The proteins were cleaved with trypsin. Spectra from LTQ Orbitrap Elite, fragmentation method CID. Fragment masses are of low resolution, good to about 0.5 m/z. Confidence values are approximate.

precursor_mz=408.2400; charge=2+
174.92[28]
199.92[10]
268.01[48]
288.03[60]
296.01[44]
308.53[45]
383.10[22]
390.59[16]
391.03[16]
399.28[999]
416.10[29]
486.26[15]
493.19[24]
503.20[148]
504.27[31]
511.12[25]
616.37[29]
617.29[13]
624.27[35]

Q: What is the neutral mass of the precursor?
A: Taking the proton mass 1.00728 off the m/z and then multiplying by 2 gives 814.465 Da.

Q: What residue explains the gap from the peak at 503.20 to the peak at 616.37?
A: The spacing of 113.17 matches leucine or isoleucine (L/I), whose residue mass is 113.08.

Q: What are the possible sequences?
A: QAISQIR [high]

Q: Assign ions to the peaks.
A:
174.92  y1
199.92  b2
288.03  y2
296.01  b3-NH3
308.53  y5 2+
383.10  b4-NH3
399.28  p-H2O 2+
416.10  y3
503.20  y4
504.27  y4 isotope
511.12  b5-NH3
616.37  y5
617.29  y5 isotope
624.27  b6-NH3

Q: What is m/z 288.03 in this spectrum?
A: What appears at m/z 288.03 is y2, namely the last 2 residues (IR), charge 1+.

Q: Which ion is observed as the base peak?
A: Assignment for m/z 399.28: p-H2O 2+, i.e. the whole peptide after loss of water.

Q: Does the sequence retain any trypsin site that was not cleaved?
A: No.

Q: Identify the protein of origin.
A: Large ribosomal subunit protein bL17 (rplQ, B5ZZ58, Rhizobium leguminosarum), residues 65 to 71; number of other genes with the same peptide: 1.